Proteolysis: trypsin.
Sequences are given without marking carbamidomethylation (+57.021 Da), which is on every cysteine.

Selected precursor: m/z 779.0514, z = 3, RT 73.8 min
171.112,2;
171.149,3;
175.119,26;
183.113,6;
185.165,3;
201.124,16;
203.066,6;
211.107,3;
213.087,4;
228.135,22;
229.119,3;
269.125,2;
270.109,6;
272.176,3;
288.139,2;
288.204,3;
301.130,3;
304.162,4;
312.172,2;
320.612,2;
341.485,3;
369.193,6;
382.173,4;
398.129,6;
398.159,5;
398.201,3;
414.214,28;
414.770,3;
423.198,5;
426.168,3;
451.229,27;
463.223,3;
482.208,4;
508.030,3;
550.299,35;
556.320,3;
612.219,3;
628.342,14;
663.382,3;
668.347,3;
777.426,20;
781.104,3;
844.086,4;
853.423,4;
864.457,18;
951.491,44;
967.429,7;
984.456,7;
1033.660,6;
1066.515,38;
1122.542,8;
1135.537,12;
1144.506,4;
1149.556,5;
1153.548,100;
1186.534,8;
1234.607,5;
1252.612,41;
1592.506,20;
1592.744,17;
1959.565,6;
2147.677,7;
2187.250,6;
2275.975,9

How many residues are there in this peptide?
Number of residues: 21.

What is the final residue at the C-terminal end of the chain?
R, that is, arginine.

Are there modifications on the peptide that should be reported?
Modifications to report: none.

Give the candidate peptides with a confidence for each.
1) INWLGPDGMVVSDSSNIVFER 99%

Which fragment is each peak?
internal-LG	171.11
y1	175.12
internal-SD	203.07
b2-17	211.11
internal-PD	213.09
b2	228.14
internal-GPD	270.11
internal-GMV	288.14
internal-NW	301.13
y2	304.16
b3	414.21
y3	451.23
y4	550.30
y5	663.38
y6	777.43
b8	853.42
y7	864.46
y8	951.49
b9-17	967.43
b9	984.46
y9	1066.52
y10-18	1135.54
y10	1153.55
y11-18	1234.61
y11	1252.61

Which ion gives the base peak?
What appears at m/z 1153.548 is y10, namely the last 10 residues (SDSSNIVFER), charge 1+.